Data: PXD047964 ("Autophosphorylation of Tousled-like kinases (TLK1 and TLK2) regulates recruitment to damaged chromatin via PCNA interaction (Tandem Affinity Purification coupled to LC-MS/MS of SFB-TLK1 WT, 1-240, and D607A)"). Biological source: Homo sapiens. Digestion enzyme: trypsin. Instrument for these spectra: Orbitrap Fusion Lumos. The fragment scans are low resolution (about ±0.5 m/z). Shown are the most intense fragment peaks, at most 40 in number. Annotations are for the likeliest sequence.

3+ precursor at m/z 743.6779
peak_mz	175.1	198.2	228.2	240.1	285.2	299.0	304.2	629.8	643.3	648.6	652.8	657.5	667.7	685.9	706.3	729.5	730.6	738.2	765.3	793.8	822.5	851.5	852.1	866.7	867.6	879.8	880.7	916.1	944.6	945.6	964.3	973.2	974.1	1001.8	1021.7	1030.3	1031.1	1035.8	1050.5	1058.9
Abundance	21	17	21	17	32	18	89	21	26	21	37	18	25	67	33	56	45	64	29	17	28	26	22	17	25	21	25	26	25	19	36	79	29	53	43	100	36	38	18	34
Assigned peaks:
- 175.1: y1 +R
- 304.2: y2 +E
- 729.5: y6
- 765.3: y12++
- 822.5: y13++ +N
- 879.8: y14++ +D
- 944.6: y15++ +E
- 1001.8: y16++ +N
- 1058.9: y17++ +N
- 706.3: y17+++
- 228.2: b2 +IN
- 685.9: b17+++
Potential peptides:
  INNEDNSQFK[Carboxymethyl]DHPTLNER | more likely than not, 70%